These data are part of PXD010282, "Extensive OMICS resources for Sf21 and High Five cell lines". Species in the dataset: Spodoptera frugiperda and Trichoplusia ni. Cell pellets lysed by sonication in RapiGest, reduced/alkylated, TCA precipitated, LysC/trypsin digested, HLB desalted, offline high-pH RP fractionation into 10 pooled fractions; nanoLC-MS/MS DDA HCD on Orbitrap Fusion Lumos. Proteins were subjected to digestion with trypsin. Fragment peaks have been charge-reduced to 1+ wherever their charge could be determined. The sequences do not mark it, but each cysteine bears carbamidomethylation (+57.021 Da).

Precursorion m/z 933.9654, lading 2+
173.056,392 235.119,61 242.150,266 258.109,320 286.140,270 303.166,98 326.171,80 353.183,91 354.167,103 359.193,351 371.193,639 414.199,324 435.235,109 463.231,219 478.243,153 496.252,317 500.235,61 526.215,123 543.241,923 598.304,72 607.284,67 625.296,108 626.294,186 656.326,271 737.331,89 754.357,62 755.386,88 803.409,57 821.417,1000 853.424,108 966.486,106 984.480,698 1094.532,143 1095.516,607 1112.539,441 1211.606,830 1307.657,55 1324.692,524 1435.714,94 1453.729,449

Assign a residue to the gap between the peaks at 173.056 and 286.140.
Here the gap is 113.084, a match for leucine or isoleucine (L/I) with its residue mass of 113.084.

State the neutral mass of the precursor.
With 1.00728 as the proton mass, (m/z − 1.00728) × 2 = 1865.916 Da.

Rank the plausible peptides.
[Carbamyl]-ELQELVQYPVEHPDK 90%

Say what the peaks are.
* 173.056 = b1
* 235.119 = int HP
* 242.150 = int LQ
* 258.109 = int QE
* 286.140 = b2
* 326.171 = int PVE
* 353.183 = int LQE-H2O
* 359.193 = y3
* 371.193 = int LQE
* 414.199 = b3
* 463.231 = int PVEH
* 478.243 = y4-H2O
* 496.252 = y4
* 526.215 = b4-NH3
* 543.241 = b4
* 607.284 = y5-H2O
* 625.296 = y5
* 656.326 = b5
* 821.417 = y7
* 984.480 = y8
* 1094.532 = y9-H2O
* 1095.516 = y9-NH3
* 1112.539 = y9
* 1211.606 = y10
* 1307.657 = y11-NH3
* 1324.692 = y11
* 1435.714 = y12-H2O
* 1453.729 = y12

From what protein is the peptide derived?
vesicle-fusing ATPase (LOC118265900, A0A2H1V392, Spodoptera frugiperda), residues 487 to 501 (not unique: other genes encoding it, 1).

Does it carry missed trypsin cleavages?
None present.